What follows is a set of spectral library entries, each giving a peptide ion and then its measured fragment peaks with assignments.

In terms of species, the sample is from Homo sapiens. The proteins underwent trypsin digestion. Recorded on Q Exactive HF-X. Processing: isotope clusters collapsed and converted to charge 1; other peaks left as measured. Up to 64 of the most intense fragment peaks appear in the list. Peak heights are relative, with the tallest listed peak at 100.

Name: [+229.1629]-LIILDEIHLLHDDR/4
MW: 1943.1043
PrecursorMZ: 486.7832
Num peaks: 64
102.055 4 Imm-E
110.071 52 Imm-H
112.087 2 Imm-R-NH3
120.081 2
138.067 2
158.093 2 y1-NH3
166.061 5
173.150 2
175.119 32 y1
178.134 3
199.181 3
201.124 3 int(LD-CO)
214.676 2
215.139 2
217.082 5 int(DE-CO)
223.156 12 int(IH-CO)
229.119 9 int(LD)
230.171 28 cleaved tag
234.124 3
245.077 10 int(DE)
251.151 23 int(IH)
253.094 4 int(HD)
273.120 3 y2-NH3
279.146 2
290.147 45 y2
315.260 21 a1
342.271 2
343.255 82 b1
346.225 6
358.162 8 int(LDE)
362.183 5 int(EIH-H2O)
364.235 8 int(IHL)
366.178 2 int(LHD)
376.277 3
380.194 5 int(EIH)
386.261 2
405.174 8 y3
428.344 14 a2
453.234 8 y7^2
456.339 100 b2
467.225 3
479.262 2 int(LLHD)
482.201 3
495.221 10 int(DEIH)
525.205 2 y4-NH3
541.429 5 a3
542.233 21 y4
569.424 36 b3
580.310 5
594.286 1
600.393 2
608.305 8
616.321 2
638.290 2 y5-NH3
655.317 34 y5
682.507 2 b4
721.391 3
731.348 2
768.402 30 y6
797.535 4 b5
905.461 15 y7
926.578 2 b6
1018.544 5 y8
1262.614 3 y10
Certainty: very high, 99%

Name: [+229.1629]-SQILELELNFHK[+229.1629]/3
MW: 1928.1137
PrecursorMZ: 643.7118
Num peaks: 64
101.071 4 Imm-Q
102.055 22 Imm-E
104.053 4
110.072 37 Imm-H
120.081 35 Imm-F
136.076 26
173.150 6
175.120 17
175.157 4
176.160 4
186.154 4
187.145 7
188.160 5
197.129 9
215.140 10 int(LE-CO)
225.124 4 int(LE-H2O)
228.135 5 int(LN)
230.171 100 cleaved tag
243.135 15 int(LE)
248.182 9
257.141 4 int(FH-CO)
285.136 6 int(FH)
313.245 5
317.204 7 b1
330.272 4
376.277 88 y1
386.261 6
404.236 4
445.262 33 b2
513.337 86 y2
523.314 4
530.352 10 a3
543.334 5
551.305 14
558.347 53 b3
561.358 7
618.379 22
660.404 20 y3
670.390 5
671.431 44 b4
686.373 4
714.369 20
731.463 4
757.424 5 y4-NH3
766.479 9
772.481 6 a5
774.449 16 y4
800.475 86 b5
813.437 9
887.533 6 y5
913.560 10 b6
914.562 12
928.463 5
985.485 8
1042.603 26 b7
1079.644 6
1604.988 4
1746.068 7
1845.139 6
1929.922 7
1930.123 6
2137.242 9
2208.284 5
2905.640 4
Certainty: very high, 99%

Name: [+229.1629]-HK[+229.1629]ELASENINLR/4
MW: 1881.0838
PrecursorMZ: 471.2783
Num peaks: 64
102.055 13 Imm-E
110.071 15 Imm-H
112.087 5 Imm-R-NH3
115.087 3
116.071 5
120.081 7
133.043 4
155.118 3
156.114 3
157.126 5
158.093 10 y1-NH3
170.121 16
171.077 5
173.150 4
175.119 34 y1
183.113 6
184.119 18 b1^2
186.153 3
188.160 3
189.087 4 int(SE-CO)
200.140 13 int(NI-CO)
211.108 3
214.334 7
217.083 3 int(SE)
228.135 6 int(NI)
230.171 66 cleaved tag
239.000 3
241.158 3
247.197 6
248.182 3
271.177 5 y2-NH3
288.204 9 y2
301.208 4
313.244 4
330.271 4
339.234 4 a1
344.214 6
361.240 4
367.230 11 b1
372.245 10
376.276 3
385.220 9 y3-NH3
402.247 26 y3
458.258 3
487.309 3 int(K[+229.1629]E)
509.305 5
515.331 8 y4
525.315 4
569.290 7
629.374 9 y5
696.407 3
696.494 6 a2
724.488 25 b2
799.509 16
825.537 42 a3
853.532 100 b3
938.621 20 a4
966.615 31 b4
1009.658 9 a5
1037.653 15 b5
1096.689 6 a6
1106.675 9 b6-H2O
1124.686 7 b6
1225.737 4
Certainty: very high, 99%

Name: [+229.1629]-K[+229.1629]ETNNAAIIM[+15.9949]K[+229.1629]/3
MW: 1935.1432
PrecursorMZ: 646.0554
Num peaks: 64
101.071 5
110.072 28
110.181 4
120.081 7
136.076 7
154.473 3
173.150 3
175.120 17
175.157 4
183.979 3
186.153 4
200.140 3
201.123 3
215.140 8
215.956 4
215.963 41
230.171 69 cleaved tag
243.135 14
247.197 3
248.182 7
257.126 3 int(NAA)
273.213 6
274.188 5
294.220 4 b1^2
303.077 4
312.855 3
317.408 3
358.740 5 b2^2
376.277 28 y1
392.188 3
398.935 3
434.220 5
459.314 39 y2-CH4SO
487.309 4
509.310 14
515.300 3
530.352 7
544.828 22
572.399 29 y3-CH4SO
580.347 13
585.833 7 b7-NH3^2
612.418 3
614.350 10
615.062 3
619.048 3
636.400 6 y3
636.890 6
685.483 15 y4-CH4SO
756.521 7 y5-CH4SO
850.008 4
859.524 15
931.563 14 b4
1045.608 80 b5
1116.645 70 b6
1139.624 3
1187.683 100 b7
1272.197 3
1290.672 16
1290.774 23
1300.767 26 b8
1547.292 3
1715.033 18
1872.155 45
1945.526 3
Certainty: very high, 99%

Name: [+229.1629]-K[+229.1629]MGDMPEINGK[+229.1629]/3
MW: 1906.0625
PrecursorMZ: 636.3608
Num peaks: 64
101.071 4
102.055 8 Imm-E
110.071 87
120.081 28
136.076 41
155.126 5
156.123 4
158.093 4
173.150 8
175.119 25
175.157 4
176.160 6
186.153 5
188.160 7
199.108 4
227.103 6
230.171 100 cleaved tag
248.181 9
315.260 5
343.255 9
376.276 34 y1
433.298 11 y2
473.331 4
503.286 5
507.317 26
547.342 17 y3
552.310 5
574.323 11
587.429 6 b1
621.330 9
622.345 7
624.331 9 b7^2
639.342 5
660.372 9
660.425 6 y4
682.335 9
688.367 63
719.397 23
733.392 5
780.402 20
797.430 36
806.430 16
808.400 5
818.534 7
825.426 50
890.519 74 b4
920.518 4
960.495 9
988.489 4
1003.620 4
1017.563 4 y7
1021.560 11 b5
1022.439 4
1118.614 4 b6
1174.671 4
1220.664 6
1264.686 7
1272.198 7
1309.759 5
1532.979 4
1752.954 7
1862.074 5
1908.068 11
2387.275 21
Certainty: very high, 99%